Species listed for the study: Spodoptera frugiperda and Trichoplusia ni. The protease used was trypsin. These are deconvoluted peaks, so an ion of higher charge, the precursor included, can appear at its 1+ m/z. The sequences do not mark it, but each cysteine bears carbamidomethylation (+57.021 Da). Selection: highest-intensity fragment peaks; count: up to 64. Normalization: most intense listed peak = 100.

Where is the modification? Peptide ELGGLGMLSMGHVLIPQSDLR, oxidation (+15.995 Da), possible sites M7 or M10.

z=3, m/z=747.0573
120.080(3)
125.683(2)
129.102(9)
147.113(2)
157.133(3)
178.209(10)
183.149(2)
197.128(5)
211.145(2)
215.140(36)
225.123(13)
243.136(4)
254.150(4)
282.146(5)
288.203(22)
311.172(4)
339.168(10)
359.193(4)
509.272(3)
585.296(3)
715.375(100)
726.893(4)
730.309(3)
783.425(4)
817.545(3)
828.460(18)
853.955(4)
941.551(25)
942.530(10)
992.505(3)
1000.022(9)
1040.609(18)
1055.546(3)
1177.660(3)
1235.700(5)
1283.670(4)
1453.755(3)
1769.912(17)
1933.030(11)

The modification must be on M7, not on M10, to fit y13(2+) at 726.893 and y14(2+) at 783.425. The answer is M7, corresponding to ELGGLGM(ox)LSMGHVLIPQSDLR.

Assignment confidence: secure
Fragment annotation:
- y2, 288.203
- y6, 715.375
- y7, 828.460
- y8, 941.551
- y9, 1040.609
- y10, 1177.660
- y13(2+), 726.893
- y14(2+), 783.425
- y16, 1769.912
- y20(2+), 1055.546
- b2, 243.136
- y19-CH4SO, 1933.030
- b2-H2O, 225.123
- b3-H2O, 282.146
- b4-H2O, 339.168
- b6-H2O, 509.272
- a2, 215.140
- int. IP-CO, 183.149
- int. IP, 211.145